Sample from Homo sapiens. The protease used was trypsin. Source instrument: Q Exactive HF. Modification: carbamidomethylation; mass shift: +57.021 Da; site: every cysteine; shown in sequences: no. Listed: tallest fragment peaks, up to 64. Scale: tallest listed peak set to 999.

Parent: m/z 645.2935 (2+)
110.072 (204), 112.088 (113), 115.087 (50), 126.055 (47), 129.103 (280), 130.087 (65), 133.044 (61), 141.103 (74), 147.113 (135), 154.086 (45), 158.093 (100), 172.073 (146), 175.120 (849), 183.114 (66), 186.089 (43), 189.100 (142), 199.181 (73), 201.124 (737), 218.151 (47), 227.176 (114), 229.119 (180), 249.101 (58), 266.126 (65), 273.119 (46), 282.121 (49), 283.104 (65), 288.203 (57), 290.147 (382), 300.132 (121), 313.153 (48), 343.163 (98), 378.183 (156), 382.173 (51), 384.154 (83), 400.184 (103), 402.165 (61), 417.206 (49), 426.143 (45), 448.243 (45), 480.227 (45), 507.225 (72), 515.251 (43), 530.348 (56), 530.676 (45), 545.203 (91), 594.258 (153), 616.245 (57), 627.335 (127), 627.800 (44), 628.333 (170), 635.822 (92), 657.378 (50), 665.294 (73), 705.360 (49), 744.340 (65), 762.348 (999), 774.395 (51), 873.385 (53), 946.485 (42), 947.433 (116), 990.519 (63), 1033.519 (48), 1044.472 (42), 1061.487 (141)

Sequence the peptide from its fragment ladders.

The 2+ precursor at m/z 645.2935 corresponds to a neutral mass of 1288.572 Da.

Here is the y series, read from the C-terminus and starting from water plus a proton (19.018):
y1 147.113: +128.095 = K
y2 218.151: +71.038 = A
y3 378.183: +160.032 = C(+57.02)
y4 507.225: +129.042 = E
y5 594.258: +87.033 = S
y6 665.294: +71.036 = A
y7 762.348: +97.054 = P
y9 947.433: +185.085 = possibly A + N, or G + Q
Final y -> MH+: 342.15 = an unresolved gap

b ladder, starting at 1.007 for a proton, read from the N-terminus:
b2 229.119: +228.112 = possibly D + L/I, or E + V, or M + P
b3 343.163: +114.044 = N
b4 400.184: +57.021 = G

Between the cleavages of b 400.184 and y 762.348, by the precursor mass: 128.06 = Q

From these steps alone: <gap 228.112>NGQPASECAK.

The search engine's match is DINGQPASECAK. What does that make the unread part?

228.112: DI, 228.111 by calculation
Peptide mass: 1288.572 Da (calculated).

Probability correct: 99%
Interpreted peaks: y1 (147.113); y2 (218.151); y3 (378.183); y4 (507.225); y5 (594.258); y6 (665.294); y7 (762.348); y9 (947.433); b2 (229.119); b3 (343.163); b4 (400.184); y1-18 (129.103); y1-17 (130.087); y7-18 (744.340); y8-17 (873.385); b4-18 (382.173); a2 (201.124); internal-GQ-28 (158.093); internal-NG (172.073); internal-GQ (186.089); internal-NGQ (300.132); internal-PASEC (545.203); internal-PASECA (616.245); immonium C(cam) (133.044)